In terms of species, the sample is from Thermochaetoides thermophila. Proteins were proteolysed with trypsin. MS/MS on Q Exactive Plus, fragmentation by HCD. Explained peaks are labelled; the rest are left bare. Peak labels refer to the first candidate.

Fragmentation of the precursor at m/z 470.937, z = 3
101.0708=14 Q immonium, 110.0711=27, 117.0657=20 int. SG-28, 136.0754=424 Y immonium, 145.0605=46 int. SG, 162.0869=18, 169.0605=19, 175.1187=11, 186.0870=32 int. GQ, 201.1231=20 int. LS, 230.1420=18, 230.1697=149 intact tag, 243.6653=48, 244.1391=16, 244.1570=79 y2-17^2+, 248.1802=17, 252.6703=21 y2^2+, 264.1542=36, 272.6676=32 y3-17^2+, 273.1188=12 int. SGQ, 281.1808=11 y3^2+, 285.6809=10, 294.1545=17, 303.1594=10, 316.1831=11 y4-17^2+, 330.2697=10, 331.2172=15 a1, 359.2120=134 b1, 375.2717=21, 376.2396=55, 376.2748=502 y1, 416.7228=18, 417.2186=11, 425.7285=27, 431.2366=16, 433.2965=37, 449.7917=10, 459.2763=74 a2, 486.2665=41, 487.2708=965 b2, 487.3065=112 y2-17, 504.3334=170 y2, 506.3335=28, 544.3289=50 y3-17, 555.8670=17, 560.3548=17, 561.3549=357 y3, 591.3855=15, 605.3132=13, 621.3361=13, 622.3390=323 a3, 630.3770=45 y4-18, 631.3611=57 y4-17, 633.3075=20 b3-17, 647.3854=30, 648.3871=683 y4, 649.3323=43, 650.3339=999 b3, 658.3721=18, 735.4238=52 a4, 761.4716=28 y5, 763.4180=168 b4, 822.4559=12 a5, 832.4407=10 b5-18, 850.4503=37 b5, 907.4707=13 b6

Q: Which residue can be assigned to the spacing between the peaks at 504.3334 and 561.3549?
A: The residue matching the gap of 57.0215 is glycine (G), residue mass 57.0215.

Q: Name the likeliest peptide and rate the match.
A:
* [+229.1629]-EQYLSGQK[+229.1629] (confidence 99%)

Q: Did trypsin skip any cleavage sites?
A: Missed cleavages: none.